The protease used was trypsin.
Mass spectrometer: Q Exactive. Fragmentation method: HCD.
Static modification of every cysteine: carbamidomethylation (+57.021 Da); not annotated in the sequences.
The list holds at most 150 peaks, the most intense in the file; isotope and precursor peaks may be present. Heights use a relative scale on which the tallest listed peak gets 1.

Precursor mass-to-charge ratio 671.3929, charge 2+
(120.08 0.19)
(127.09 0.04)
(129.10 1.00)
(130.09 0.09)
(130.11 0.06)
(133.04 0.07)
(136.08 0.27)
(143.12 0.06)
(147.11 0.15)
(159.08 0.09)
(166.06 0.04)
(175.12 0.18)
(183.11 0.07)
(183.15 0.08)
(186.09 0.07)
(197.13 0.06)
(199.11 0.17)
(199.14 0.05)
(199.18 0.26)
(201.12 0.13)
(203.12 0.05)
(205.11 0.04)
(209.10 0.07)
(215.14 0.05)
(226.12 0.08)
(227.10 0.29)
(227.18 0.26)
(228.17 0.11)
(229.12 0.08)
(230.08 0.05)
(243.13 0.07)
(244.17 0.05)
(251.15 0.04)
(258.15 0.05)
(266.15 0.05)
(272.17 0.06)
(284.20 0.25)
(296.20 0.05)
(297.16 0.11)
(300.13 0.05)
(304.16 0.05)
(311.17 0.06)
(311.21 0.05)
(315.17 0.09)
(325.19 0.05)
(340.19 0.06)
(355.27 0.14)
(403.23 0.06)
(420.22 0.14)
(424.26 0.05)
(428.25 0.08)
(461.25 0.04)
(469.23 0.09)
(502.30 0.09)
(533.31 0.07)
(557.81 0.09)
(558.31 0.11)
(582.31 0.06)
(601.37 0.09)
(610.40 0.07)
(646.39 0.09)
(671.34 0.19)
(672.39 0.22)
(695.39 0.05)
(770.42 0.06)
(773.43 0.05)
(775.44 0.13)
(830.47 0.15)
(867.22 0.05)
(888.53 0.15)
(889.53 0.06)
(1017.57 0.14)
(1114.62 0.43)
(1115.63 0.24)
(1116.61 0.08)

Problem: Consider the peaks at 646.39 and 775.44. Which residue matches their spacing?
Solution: Subtraction gives 129.05, which matches the residue mass of glutamate (E) (129.04).

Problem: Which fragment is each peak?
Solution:
y_1-H2O+: 129.10
y_1-NH3+: 130.09
y_1-H2O+ isotope: 130.11
Imm-C(cam): 133.04
y_1+: 147.11
b_2+: 228.17
b_6-NH3++: 340.19
y_3+: 420.22
int. PEIE: 469.23
y_4+: 533.31
y_9++: 557.81
y_9++ isotope: 558.31
int. PEIEL: 582.31
y_5+: 646.39
int. PEIELI: 695.39
y_6+: 775.44
y_7+: 888.53
y_7+ isotope: 889.53
y_8+: 1017.57
y_9+: 1114.62

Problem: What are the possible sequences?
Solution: KVPEIELICIK
Est. probability: 99%

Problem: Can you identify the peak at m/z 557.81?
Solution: The signal at m/z 557.81 corresponds to y_9++, namely the last 9 residues (PEIELICIK), charge 2+.

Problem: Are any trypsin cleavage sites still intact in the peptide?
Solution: Number missed: 1, directly after K1.

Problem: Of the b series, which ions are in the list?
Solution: b2.

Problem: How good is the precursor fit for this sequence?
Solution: m/z calculated: 671.3942. Resulting error: -1.9 ppm.